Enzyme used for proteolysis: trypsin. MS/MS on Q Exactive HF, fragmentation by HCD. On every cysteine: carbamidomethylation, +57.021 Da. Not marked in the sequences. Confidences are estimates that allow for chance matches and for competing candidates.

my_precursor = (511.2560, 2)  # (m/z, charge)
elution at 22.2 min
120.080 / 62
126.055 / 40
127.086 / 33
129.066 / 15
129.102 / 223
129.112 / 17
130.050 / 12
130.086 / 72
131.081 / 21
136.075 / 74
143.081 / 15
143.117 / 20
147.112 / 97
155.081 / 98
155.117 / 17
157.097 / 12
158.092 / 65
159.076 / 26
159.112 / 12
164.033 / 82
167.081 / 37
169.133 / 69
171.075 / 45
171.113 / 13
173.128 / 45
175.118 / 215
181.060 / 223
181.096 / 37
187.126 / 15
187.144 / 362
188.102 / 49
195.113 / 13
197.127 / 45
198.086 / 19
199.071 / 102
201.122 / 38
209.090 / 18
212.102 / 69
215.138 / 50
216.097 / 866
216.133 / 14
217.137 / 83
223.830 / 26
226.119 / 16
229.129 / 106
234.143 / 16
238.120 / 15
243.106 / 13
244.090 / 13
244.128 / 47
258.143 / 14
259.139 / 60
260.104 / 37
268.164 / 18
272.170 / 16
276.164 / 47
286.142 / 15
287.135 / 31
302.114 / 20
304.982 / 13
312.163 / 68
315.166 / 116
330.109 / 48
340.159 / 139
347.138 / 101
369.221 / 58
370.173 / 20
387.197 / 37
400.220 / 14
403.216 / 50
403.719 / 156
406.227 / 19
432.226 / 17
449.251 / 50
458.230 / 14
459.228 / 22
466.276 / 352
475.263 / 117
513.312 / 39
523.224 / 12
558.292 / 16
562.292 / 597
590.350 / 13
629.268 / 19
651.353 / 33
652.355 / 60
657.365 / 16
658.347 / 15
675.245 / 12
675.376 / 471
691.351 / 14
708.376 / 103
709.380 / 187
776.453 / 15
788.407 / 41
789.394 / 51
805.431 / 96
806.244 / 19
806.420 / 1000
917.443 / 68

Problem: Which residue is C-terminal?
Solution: The residue is arginine (R).

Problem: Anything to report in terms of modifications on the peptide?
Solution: No, nothing to report.

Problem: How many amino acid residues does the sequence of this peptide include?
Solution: The peptide is 9 residues long.

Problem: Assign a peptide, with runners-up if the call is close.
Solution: SQMLSAQTR
P(correct): 0.99

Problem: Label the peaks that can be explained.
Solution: {"imm(R)": 129.112, "int. SA-CO": 131.081, "y1-NH3": 158.092, "int. SA": 159.076, "int. LS-CO": 173.128, "y1": 175.118, "a2": 188.102, "b2-H2O": 198.086, "b2-NH3": 199.071, "int. LS": 201.122, "b2": 216.097, "y4-H2O²⁺": 229.129, "y2-NH3": 259.139, "int. QM": 260.104, "y2": 276.164, "int. SAQ": 287.135, "b3-NH3": 330.109, "b3": 347.138, "y3-NH3": 387.197, "int. LSAQ": 400.220, "y7²⁺": 403.719, "y4-NH3": 458.230, "y8-NH3²⁺": 459.228, "y4": 475.263, "y5": 562.292, "y6-H2O": 657.365, "y6-NH3": 658.347, "y6": 675.376, "y7-H2O": 788.407, "y7-NH3": 789.394, "y7": 806.420, "y8-NH3": 917.443}

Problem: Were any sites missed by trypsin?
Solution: Missed sites: 0.

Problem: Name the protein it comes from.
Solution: Predicted gene, 61616 (Gm61616, A0ABA7IXC9), residues 615 to 623.